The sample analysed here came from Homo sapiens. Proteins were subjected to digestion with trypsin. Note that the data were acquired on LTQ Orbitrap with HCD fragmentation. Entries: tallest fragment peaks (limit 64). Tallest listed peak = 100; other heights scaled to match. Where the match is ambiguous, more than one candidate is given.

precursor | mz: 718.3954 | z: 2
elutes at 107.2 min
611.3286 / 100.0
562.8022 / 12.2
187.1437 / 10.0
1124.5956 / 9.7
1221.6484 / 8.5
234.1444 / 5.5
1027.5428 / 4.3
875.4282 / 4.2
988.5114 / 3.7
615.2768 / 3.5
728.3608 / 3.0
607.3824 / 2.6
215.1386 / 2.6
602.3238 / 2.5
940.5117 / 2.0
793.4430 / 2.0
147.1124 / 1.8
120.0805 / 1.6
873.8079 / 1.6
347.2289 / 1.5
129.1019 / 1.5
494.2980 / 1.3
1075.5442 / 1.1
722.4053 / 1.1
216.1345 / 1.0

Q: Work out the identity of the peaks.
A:
mz,ion
147.1124,y1
234.1444,y2
347.2289,y3
494.2980,y4
607.3824,y5
722.4053,y6
793.4430,y7
940.5117,y8
1027.5428,y9
1124.5956,y10
562.8022,y10++
1221.6484,y11
611.3286,y11++
215.1386,b2
129.1019,y1-H2O
216.1345,y2-H2O
602.3238,y11-H2O++
187.1437,a2
615.2768,PPSFAD internal
120.0805,immonium F

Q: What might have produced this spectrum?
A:
* TIPPSFADIFLSK: firm